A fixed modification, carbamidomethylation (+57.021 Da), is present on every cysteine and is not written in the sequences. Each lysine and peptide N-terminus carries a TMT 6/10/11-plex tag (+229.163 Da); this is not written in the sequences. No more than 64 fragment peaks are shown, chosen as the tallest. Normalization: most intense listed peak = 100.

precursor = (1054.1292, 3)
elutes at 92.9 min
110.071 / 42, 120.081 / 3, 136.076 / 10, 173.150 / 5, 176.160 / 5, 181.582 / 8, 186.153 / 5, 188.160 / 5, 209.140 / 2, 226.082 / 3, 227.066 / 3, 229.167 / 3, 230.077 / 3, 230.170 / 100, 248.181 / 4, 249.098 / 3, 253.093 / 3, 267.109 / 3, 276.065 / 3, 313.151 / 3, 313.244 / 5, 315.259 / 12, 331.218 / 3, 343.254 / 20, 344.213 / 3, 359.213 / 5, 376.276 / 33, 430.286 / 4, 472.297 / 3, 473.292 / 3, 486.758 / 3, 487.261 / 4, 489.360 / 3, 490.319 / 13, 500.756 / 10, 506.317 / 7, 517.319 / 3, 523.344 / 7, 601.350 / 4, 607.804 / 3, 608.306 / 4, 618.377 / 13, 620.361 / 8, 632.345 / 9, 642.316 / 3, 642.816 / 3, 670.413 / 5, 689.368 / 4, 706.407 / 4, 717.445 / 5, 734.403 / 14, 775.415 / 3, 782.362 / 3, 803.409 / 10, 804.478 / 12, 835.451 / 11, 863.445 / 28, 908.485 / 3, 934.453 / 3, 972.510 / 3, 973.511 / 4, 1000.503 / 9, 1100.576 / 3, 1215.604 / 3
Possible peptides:
1. LYNNEHVDS[Phospho]YDS[Phospho]GVDCVSVQNK - weak
2. LYNNEHVDS[Phospho]Y[Phospho]DSGVDCVSVQNK - very weak
3. LYNNEHVDSY[Phospho]DS[Phospho]GVDCVSVQNK - very weak
Neutral mass: 3159.366 Da
Peak identities for the first candidate:
imm. H	110.071
imm. Y	136.076
cleaved tag	230.170
internal-EH-H2O	249.098
internal-EH	267.109
internal-DC	276.065
a1	315.259
b1	343.254
y1	376.276
y2-NH3	473.292
y2	490.319
b6++	500.756
b2	506.317
y3-NH3	601.350
b8++	607.804
b8++ iso1	608.306
y3	618.377
b3	620.361
b9-H3PO4++	642.316
b9-H3PO4++ iso1	642.816
a4	706.407
y4	717.445
b4	734.403
y5	804.478
a5	835.451
b5	863.445
a6	972.510
b6	1000.503

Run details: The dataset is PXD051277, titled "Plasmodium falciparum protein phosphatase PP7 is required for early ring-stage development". Sample source (organism): Plasmodium falciparum 3D7. Experimental condition: strain: 3D7 DiCre PP7-HA:loxP; material: schizonts (saponin-lysed parasite pellet); medium: RPMI 1640 with Albumax II in human erythrocytes; extract: SMOAC phosphopeptide enrichment, basic reversed-phase fractionation; tmt channels: vehicle (DMSO) vs rapamycin-induced PP7 disruption, 5 each; fraction: fraction 4. The peptides result from digestion with trypsin. Fragmentation was carried out by HCD, with Orbitrap Eclipse as the instrument.